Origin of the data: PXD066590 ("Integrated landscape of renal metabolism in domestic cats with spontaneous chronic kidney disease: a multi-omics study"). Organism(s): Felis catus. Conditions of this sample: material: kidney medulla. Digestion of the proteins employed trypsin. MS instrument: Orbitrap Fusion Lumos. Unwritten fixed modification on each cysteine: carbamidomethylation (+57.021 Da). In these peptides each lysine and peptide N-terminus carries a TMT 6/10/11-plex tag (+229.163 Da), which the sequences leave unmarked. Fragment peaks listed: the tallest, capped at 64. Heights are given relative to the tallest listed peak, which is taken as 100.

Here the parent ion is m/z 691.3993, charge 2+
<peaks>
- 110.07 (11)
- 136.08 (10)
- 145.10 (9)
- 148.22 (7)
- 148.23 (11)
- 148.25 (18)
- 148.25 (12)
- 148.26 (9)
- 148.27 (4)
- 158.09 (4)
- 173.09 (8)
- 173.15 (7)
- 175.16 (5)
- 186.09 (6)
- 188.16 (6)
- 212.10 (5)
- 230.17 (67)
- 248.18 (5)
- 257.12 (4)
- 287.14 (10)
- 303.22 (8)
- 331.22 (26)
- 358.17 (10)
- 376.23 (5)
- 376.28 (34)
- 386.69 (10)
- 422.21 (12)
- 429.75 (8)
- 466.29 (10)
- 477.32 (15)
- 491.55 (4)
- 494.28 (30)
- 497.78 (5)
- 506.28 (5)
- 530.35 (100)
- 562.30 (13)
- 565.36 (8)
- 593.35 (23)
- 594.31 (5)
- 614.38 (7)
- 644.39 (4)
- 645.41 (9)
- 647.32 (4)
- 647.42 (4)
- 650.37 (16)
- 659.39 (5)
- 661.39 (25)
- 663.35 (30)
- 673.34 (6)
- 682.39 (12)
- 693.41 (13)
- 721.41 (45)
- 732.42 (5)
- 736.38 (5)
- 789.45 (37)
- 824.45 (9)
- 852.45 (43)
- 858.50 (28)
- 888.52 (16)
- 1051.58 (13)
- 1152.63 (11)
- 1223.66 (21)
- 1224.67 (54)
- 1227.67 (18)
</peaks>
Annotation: y1 +K 376.28, y3 +PG 530.35, y4 +M 661.39, y5 +A 732.42, y6 +G 789.45, y7 +V 888.52, y8 +Y 1051.58, b1 +T 331.22, b2 +Y 494.28, b3 +V 593.35, b4 +G 650.37, b5 +A 721.41, b6 +M 852.45, a1 303.22, a2 466.29, a3 565.36, a5 693.41, a6 824.45, p-H2O++ 682.39, immonium Y 136.08, whole tag 230.17
Peptide call: TYVGAMPGK
Est. probability: 0.99
Molecular formula: C57[13C]8H106N12[15N]2O16S
Calculated monoisotopic mass: 1380.7841 Da
Precursor error: -0.0 ppm
Intensity explained: 55%
Backbone bonds with an ion: 7 of 8
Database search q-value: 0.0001
Protein: Lon protease homolog, mitochondrial (LONP1, A0ABI7ZML1)
Protein positions: 565-573